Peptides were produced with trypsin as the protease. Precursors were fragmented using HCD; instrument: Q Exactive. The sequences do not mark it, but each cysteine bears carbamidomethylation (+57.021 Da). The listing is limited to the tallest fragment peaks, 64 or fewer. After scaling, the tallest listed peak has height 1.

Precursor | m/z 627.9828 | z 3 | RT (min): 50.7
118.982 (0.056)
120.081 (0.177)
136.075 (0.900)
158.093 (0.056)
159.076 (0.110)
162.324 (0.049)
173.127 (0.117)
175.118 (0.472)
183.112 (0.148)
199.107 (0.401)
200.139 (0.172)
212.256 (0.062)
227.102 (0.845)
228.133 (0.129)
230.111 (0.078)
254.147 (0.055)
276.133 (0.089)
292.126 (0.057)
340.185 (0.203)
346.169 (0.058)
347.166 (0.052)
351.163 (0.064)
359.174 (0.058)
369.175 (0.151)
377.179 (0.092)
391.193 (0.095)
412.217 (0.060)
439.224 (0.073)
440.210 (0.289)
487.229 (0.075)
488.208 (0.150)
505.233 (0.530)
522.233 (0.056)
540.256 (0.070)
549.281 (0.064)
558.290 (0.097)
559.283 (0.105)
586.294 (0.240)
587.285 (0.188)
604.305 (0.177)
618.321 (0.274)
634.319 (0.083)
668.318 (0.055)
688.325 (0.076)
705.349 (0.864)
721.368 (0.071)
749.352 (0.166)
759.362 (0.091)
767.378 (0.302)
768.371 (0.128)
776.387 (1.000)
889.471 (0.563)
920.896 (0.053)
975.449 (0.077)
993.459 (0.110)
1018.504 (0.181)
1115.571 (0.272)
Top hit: QVTGAFYPELASLNTDR (99%)
Modified residues: none | Formula: C83H128N22O28 | Precursor error: -0.1 ppm | Backbone bonds with an ion: 11 of 16 | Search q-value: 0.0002
Annotated peaks: 776.387 (y7), 136.075 (imm. Y), 705.349 (y6), 227.102 (internal PE), 889.471 (y8), 505.233 (y4), 175.118 (y1), 199.107 (internal PE-CO), 767.378 (b7), 440.210 (b5-NH3), 618.321 (y5), 1115.571 (y10), 586.294 (b6-H2O), 340.185 (internal PEL), 587.285 (b6-NH3), 1018.504 (y9), 120.081 (imm. F), 604.305 (b6), 200.139 (a2), 749.352 (b7-H2O), 369.175 (b4-NH3), 488.208 (y4-NH3), 228.133 (b2), 768.371 (y14-H2O(2+)), 993.459 (b9), 159.076 (internal TG), 558.290 (y10(2+)), 391.193 (y3), 377.179 (internal TGAF), 759.362 (y7-NH3), 276.133 (internal GAF), 230.111 (internal TGA), 975.449 (b9-H2O), 688.325 (y6-NH3), 487.229 (y4-H2O), 439.224 (b5-H2O), 549.281 (y10-H2O(2+)), 158.093 (y1-NH3)